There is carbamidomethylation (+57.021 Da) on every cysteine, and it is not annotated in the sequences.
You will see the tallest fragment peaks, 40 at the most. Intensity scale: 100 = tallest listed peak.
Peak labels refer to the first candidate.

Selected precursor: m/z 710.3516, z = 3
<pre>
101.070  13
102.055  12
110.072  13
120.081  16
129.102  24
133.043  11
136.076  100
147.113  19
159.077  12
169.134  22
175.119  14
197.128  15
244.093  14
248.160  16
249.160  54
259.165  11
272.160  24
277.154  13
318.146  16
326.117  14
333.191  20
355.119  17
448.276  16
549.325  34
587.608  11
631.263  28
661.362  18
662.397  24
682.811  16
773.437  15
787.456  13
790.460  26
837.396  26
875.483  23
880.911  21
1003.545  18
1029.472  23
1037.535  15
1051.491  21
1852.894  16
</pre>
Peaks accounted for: y(1) +K = 147.113; y(2) +T = 248.160; y(4) +SL = 448.276; y(5) +T = 549.325; y(6) +I = 662.397; y(7) +Q = 790.460; y(16) = 1852.894; b(2) +IY = 277.154; b(5) +CGH = 631.263; b(9) = 1029.472; y(1)-H2O = 129.102; y(7)-NH3 = 773.437; a(2) = 249.160; internal CGH = 355.119; Imm-Q = 101.070; Imm-E = 102.055; Imm-H = 110.072; Imm-C(cam) = 133.043; Imm-Y = 136.076
Candidate sequences:
  IYCGHIGVEYM(ox)QITSLTK - 99%
Modifications: oxidation on M11
Elemental formula: C94H149N23O29S2
Calculated mass: 2128.0333 Da
Error: -0.2 ppm
Bonds covered: 9 of 17
Protein: 2-oxoglutarate dehydrogenase, mitochondrial (Ogdh2, Q95T35)
Protein positions: 231-248
Organism: Drosophila melanogaster
Precursor neutral mass: 2128.033 Da
Stretches of unproven order: I1-Y2, C3-H5, I6-E9, Y10-M11, S15-L16

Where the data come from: Species of origin: Drosophila melanogaster. Recorded for this sample: strain: w1118; material: sperm from seminal vesicles; time: 7 days old; medium: cornmeal medium. The protease used was trypsin. Measurements were performed with Q Exactive as the instrument.